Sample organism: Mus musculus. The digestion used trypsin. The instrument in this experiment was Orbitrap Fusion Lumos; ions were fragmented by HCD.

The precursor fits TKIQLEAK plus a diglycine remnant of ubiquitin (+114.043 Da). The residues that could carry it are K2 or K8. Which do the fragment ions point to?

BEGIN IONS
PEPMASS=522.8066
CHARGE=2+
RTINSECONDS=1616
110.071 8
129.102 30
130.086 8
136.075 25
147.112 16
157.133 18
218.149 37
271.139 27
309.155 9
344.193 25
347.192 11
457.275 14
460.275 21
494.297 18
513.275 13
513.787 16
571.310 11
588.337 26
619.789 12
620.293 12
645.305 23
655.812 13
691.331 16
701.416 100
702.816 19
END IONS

Compatible with y_2 at 218.149, y_5 at 588.337 and y_6 at 701.416: K2. Not compatible: K8. K2 bears the modification, and the peptide is TK[GG]IQLEAK.

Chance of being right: 99%
Assignments:
m/z 147.112: y_1
m/z 218.149: y_2
m/z 347.192: y_3
m/z 460.275: y_4
m/z 588.337: y_5
m/z 701.416: y_6
m/z 344.193: b_2
m/z 457.275: b_3
m/z 129.102: y_1-18
m/z 130.086: y_1-17
m/z 571.310: y_5-17